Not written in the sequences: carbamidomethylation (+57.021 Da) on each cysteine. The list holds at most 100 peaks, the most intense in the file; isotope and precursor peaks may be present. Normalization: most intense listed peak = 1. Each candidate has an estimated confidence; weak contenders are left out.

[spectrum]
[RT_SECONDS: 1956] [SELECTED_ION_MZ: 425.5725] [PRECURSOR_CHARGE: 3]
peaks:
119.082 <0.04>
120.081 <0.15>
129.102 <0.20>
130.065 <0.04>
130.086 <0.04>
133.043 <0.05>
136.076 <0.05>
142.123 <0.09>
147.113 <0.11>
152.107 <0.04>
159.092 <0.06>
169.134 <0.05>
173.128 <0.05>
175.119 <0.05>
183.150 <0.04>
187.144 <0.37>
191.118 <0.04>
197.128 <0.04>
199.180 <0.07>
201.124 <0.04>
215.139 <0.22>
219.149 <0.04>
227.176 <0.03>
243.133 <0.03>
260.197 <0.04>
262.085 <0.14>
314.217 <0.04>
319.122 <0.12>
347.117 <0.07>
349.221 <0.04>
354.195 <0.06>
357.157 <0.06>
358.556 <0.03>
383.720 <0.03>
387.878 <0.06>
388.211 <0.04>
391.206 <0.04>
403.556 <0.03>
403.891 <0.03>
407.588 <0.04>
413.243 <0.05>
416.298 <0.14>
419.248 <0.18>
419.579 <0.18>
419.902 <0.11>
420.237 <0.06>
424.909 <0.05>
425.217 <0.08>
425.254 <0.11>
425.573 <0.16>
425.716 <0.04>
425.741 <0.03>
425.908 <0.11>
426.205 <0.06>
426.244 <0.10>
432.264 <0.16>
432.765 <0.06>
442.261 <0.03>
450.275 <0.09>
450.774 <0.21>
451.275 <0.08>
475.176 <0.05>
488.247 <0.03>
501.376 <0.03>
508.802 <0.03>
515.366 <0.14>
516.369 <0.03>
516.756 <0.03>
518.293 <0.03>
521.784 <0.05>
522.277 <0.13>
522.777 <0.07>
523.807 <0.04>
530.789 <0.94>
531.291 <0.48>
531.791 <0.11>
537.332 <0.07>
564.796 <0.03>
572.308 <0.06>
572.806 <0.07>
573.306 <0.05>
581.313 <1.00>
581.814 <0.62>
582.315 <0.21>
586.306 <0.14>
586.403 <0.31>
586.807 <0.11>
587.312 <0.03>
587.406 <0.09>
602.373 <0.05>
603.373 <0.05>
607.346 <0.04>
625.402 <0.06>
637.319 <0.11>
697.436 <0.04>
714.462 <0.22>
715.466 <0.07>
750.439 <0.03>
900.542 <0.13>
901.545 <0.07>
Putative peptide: LTCWQAVRLK
Estimated confidence: very strong
Formula: C57H95N17O14S; Theoretical neutral mass: 1273.6965 Da; Error: -0.7 ppm; Explained intensity: 69%; Backbone bonds with an ion: 9 of 9; Residues whose order the peaks leave open: none
Peak assignments: y1-H2O+ (129.102) | y1-NH3+ (130.086) | imm C(cam) (133.043) | y1+ (147.113) | imm W (159.092) | a2+ (187.144) | b2-H2O+ (197.128) | b2+ (215.139) | y2+ (260.197) | internal TC (262.085) | internal CW-CO (319.122) | internal CW (347.117) | y6-NH3++ (349.221) | y8+++ (354.195) | b3-H2O+ (357.157) | y9+++ (387.878) | y9+++ iso1 (388.211) | y3+ (416.298) | prec+++ (425.573) | prec+++ iso1 (425.908) | prec+++ iso2 (426.244) | y7-NH3++ (442.261) | y7++ (450.774) | y7++ iso1 (451.275) | internal CWQ (475.176) | y4+ (515.366) | y4+ iso1 (516.369) | y8-NH3++ (522.277) | y8-NH3++ iso1 (522.777) | y8++ (530.789) | y8++ iso1 (531.291) | y8++ iso2 (531.791) | y9-H2O++ (572.308) | y9-H2O++ iso1 (572.806) | y9-H2O++ iso2 (573.306) | y9++ (581.313) | y9++ iso1 (581.814) | y9++ iso2 (582.315) | y5+ (586.403) | y5+ iso1 (587.406) | y6-NH3+ (697.436) | y6+ (714.462) | y6+ iso1 (715.466) | y7+ (900.542) | y7+ iso1 (901.545)

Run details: Recorded for this sample: run type: standard. The fragments were produced by HCD. The sample consists of synthetic peptides.